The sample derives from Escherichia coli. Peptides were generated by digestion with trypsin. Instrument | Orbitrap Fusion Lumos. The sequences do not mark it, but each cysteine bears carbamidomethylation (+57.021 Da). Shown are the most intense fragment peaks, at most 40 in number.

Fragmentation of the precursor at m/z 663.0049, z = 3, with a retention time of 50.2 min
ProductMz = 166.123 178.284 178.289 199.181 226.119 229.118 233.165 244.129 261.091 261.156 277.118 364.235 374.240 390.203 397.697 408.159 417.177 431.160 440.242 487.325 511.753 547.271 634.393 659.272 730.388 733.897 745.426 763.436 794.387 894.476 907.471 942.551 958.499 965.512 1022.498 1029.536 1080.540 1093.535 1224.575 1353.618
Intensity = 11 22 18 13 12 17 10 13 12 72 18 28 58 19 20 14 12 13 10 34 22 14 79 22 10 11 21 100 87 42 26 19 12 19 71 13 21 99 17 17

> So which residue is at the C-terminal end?
The residue is lysine (K).

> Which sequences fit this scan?
IIHPM[Oxidation]GEIDAMEFLINK
Certainty: 99%
Competing matches: nothing close

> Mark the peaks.
261.156	y2
374.240	y3
487.325	y4
634.393	y5
763.436	y6
894.476	y7
965.512	y8
1080.540	y9
364.235	b3
794.387	b7
397.697	b7^2
907.471	b8
1022.498	b9
511.753	b9^2
1093.535	b10
547.271	b10^2
1224.575	b11
1353.618	b12
244.129	y2-NH3
745.426	y6-H2O
730.388	b7-CH4SO
958.499	b9-CH4SO
1029.536	b10-CH4SO
199.181	a2
229.118	internal ID
261.091	internal ME
277.118	internal EF
390.203	internal EFL
408.159	internal MEF
431.160	internal PM[Oxidation]GE
659.272	internal PM[Oxidation]GEID